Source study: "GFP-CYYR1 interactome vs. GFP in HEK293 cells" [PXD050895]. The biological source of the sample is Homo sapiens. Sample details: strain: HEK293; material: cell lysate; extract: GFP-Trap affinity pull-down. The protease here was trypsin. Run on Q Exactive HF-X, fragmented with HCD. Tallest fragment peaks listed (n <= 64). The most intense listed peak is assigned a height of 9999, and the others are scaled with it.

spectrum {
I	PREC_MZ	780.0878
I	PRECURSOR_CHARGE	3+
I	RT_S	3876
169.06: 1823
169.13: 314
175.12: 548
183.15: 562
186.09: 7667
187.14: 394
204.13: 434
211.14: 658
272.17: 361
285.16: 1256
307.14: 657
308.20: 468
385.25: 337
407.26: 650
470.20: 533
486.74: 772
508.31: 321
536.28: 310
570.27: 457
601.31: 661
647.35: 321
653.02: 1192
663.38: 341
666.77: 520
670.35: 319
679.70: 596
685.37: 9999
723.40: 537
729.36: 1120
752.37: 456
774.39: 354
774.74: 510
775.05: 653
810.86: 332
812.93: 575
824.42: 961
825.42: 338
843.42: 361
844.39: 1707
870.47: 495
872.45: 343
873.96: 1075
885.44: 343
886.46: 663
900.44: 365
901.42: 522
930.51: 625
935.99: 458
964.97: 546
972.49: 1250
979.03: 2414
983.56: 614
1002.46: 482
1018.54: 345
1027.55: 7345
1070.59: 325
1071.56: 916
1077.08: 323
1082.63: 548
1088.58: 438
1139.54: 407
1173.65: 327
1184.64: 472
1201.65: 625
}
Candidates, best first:
  GQVPPLVTTNFLVKDQGNASPR - 0.99
Elemental formula: C103H168N30O32
Precursor error: -1.1 ppm
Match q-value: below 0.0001
Protein match: Protein transport protein Sec24C (SEC24C, P53992)
Interpreted peaks: 169.06 b2-NH3, 175.12 y1, 183.15 PL-CO internal, 186.09 b2, 211.14 PL internal, 272.17 y2, 285.16 b3, 308.20 PPL internal, 407.26 VPPL internal, 486.74 y9^2, 536.28 y10^2, 601.31 y6, 685.37 y19^3, 729.36 y7, 824.42 y15^2, 844.39 y8, 873.96 y16^2, 930.51 y17^2, 972.49 y9, 979.03 y18^2, 1018.54 y19-H2O^2, 1027.55 y19^2, 1071.56 y10, 1077.08 y20^2, 1184.64 y11